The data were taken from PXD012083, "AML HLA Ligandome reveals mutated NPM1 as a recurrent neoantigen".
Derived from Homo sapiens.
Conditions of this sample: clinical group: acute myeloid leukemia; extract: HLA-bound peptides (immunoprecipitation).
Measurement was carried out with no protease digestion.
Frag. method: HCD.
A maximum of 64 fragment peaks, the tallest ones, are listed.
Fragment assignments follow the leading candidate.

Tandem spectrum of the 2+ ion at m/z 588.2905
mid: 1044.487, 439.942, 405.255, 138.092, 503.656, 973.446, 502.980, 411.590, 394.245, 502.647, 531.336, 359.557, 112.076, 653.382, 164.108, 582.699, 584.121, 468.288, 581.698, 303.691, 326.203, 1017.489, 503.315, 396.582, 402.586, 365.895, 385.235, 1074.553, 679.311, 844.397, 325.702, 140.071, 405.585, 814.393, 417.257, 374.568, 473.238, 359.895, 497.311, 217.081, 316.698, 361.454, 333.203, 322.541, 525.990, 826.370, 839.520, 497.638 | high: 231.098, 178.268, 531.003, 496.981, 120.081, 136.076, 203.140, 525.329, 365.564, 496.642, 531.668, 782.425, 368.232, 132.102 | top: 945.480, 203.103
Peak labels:
132.102: y1
203.140: y2
653.382: y5
782.425: y6
945.480: y7
231.098: b2
679.311: b5
826.370: b6
973.446: b7
1044.487: b8
203.103: a2
120.081: imm(F)
136.076: imm(Y)
Proposed peptide: TEYERFFAL
Reliability: 0.99
PTMs: none
Monoisotopic mass: 1174.5659 Da
Observed mass: 1174.566 Da